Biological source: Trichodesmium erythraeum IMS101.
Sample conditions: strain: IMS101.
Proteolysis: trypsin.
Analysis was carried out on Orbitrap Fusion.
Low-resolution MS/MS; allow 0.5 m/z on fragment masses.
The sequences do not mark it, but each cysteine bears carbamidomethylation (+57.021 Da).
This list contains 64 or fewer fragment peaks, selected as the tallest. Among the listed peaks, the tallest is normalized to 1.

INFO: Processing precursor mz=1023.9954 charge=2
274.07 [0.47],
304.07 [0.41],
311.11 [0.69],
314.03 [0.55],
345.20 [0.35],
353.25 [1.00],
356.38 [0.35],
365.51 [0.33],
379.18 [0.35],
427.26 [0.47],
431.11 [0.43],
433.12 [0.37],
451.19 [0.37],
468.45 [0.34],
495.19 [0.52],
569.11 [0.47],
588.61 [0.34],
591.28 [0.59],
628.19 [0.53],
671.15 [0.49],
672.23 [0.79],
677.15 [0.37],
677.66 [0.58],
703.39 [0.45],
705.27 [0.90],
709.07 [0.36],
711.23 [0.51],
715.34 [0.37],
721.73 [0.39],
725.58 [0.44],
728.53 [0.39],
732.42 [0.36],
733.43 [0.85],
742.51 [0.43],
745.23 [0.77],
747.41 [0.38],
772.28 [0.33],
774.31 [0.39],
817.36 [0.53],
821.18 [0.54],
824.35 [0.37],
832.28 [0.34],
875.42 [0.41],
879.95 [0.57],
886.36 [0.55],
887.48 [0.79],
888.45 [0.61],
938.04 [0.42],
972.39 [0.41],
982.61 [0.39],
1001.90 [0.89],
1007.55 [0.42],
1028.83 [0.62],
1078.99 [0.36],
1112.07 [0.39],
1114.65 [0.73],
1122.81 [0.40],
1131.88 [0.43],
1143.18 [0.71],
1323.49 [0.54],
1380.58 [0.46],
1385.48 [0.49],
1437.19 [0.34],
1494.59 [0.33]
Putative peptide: SSPQELCMEVSKPEGQIK
Match probability: 0.90
PTMs: only the fixed ones
Theoretical neutral mass: 2045.9762 Da
Precursor error: +0.0 ppm
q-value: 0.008
Species: Trichodesmium erythraeum
Measured neutral mass: 2045.976 Da
Residues whose order the peaks leave open: S1-Q4, E5-L6, C7-M8, E9-V10, S11-K12, P13-K18
Assignments: y6 (671.15) | y8 +SK (886.36) | y10 +EV (1114.65) | y12^2+ +CM (703.39) | y14^2+ +EL (824.35) | y4-H2O (427.26)